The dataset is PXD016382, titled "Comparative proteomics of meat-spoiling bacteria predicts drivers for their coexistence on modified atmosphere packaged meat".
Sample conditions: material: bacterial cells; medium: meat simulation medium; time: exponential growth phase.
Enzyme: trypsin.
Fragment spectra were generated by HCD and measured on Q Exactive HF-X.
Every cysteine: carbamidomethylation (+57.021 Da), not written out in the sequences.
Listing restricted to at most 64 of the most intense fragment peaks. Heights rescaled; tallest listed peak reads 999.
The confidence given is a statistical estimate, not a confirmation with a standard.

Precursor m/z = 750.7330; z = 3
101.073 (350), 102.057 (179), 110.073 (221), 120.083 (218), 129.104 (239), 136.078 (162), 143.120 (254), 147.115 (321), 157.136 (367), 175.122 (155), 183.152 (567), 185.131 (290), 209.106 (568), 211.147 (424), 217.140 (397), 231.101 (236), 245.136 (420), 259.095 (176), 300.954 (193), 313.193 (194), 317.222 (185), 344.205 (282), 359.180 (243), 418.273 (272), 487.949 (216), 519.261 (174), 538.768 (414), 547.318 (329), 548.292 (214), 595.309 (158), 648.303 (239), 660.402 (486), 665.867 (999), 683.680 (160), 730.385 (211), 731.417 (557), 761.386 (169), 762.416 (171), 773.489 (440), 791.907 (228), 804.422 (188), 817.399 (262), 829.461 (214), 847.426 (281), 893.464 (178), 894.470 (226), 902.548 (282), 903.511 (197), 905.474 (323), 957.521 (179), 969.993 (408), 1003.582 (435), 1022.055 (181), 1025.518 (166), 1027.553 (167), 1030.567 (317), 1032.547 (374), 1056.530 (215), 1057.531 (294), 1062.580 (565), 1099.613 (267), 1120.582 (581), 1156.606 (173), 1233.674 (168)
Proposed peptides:
1. EAPKFEDLSTQTEILETGIK as its M+1 isotope, more likely than not
2. EAPKFEDLSTQ(+0.98)TEILETGIK, less likely
The extra dalton could be deamidation or an isotope peak.
Source protein: ATP synthase subunit beta (atpD, A0A2X0QPK8)
Protein positions: 124-143
Protein's organism: Brochothrix thermosphacta
Labelled peaks, assuming the first:
101.073 350 imm Q
102.057 179 a1
110.073 221 ?
120.083 218 imm F
129.104 239 y1-H2O
136.078 162 ?
143.120 254 ?
147.115 321 y1
157.136 367 ?
175.122 155 ?
183.152 567 ?
185.131 290 ?
209.106 568 ?
211.147 424 ?
217.140 397 ?
231.101 236 ?
245.136 420 ?
259.095 176 ?
300.954 193 ?
313.193 194 ?
317.222 185 y3
344.205 282 ?
359.180 243 ?
418.273 272 y4
487.949 216 ?
519.261 174 ?
538.768 414 ?
547.318 329 y5
548.292 214 ?
595.309 158 ?
648.303 239 ?
660.402 486 y6
665.867 999 ?
683.680 160 ?
730.385 211 ?
731.417 557 ?
761.386 169 ?
762.416 171 ?
773.489 440 y7
791.907 228 ?
804.422 188 ?
817.399 262 ?
829.461 214 ?
847.426 281 ?
893.464 178 ?
894.470 226 ?
902.548 282 ?
903.511 197 ?
905.474 323 ?
957.521 179 ?
969.993 408 ?
1003.582 435 y9
1022.055 181 ?
1025.518 166 ?
1027.553 167 ?
1030.567 317 ?
1032.547 374 ?
1056.530 215 ?
1057.531 294 ?
1062.580 565 ?
1099.613 267 ?
1120.582 581 ?
1156.606 173 ?
1233.674 168 ?